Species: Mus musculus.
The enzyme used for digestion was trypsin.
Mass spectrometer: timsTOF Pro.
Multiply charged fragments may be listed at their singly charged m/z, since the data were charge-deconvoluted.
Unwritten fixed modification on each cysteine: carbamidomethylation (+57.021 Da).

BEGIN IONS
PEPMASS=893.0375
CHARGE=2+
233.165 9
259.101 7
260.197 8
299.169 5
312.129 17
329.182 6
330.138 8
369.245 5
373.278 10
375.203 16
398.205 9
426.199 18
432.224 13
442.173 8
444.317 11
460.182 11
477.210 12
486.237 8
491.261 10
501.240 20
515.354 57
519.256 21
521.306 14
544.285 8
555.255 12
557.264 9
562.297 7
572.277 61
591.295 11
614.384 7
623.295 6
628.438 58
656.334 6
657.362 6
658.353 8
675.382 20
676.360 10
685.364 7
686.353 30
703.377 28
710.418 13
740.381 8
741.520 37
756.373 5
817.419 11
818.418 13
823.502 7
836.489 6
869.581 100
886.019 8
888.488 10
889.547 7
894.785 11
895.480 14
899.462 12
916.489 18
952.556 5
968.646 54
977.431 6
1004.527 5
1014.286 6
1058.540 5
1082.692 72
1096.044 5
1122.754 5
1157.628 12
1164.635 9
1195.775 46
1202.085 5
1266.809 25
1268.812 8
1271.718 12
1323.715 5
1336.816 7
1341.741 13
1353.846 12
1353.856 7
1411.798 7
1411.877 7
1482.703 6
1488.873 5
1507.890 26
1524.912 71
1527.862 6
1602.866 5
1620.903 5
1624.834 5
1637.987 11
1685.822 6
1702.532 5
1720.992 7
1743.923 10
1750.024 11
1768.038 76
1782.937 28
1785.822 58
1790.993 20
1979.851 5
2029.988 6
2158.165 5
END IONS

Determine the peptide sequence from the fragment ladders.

Taking the precursor at m/z 893.0375 with its charge of 2+, we get a neutral mass of 1784.060 Da.

From the C-terminus, the y series, with water plus one proton (19.018) as its origin:
y2 260.197: +241.179 = maybe K + L/I; order not shown
y3 373.278: +113.081 = L/I
y4 444.317: +71.039 = A
y5 515.354: +71.037 = A
y6 628.438: +113.084 = L/I
y7 741.520: +113.082 = L/I
y8 869.581: +128.061 = Q
y9 968.646: +99.065 = V
y10 1082.692: +114.046 = N
y11 1195.775: +113.083 = L/I
y12 1266.809: +71.034 = A
y13 1353.846: +87.037 = S
y15 1524.912: +171.066 = maybe G + N; order not shown
y16 1637.987: +113.075 = L/I
Delta (MH+ - last y): 147.08 = F

b ladder as read from the N-terminus, with a proton (1.007) as the base:
b ion 375.203: +374.196 = an unresolved gap
b ion 432.224: +57.021 = G
b ion 519.256: +87.032 = S
b ion 703.377: +184.121 = maybe A + L/I; order not shown
b ion 817.419: +114.042 = N
b ion 916.489: +99.070 = V
b ion 1157.628: +241.139 = maybe L/I + Q; order not shown
b ion 1341.741: +184.113 = maybe A + L/I; order not shown

From b 375.203, y 1524.912 and the neutral mass: 114.04 = N

Result: FLNGSALNVQLLAAL[241.179 Da], incomplete where a mass is shown. L is written for L/I.

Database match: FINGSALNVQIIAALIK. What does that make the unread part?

241.179: IK, 241.179 by calculation
Peptide mass: 1784.056 Da (calculated).

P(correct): 99%
Explained peaks:
a2 233.165
int. NGS 259.101
y2 260.197
int. ALN 299.169
int. GSAL 329.182
int. NGSA 330.138
y3 373.278
b3 375.203
b4 432.224
y4 444.317
a5 491.261
b5-H2O 501.240
y5 515.354
b5 519.256
b6-H2O 572.277
y6 628.438
a7 675.382
b7-H2O 685.364
b7-NH3 686.353
b7 703.377
y7 741.520
b8 817.419
y8 869.581
a9 888.488
b9-NH3 899.462
b9 916.489
y9 968.646
y10 1082.692
b11 1157.628
y11 1195.775
y12 1266.809
y13-NH3 1336.816
b13 1341.741
y13 1353.846
y15 1524.912
y16 1637.987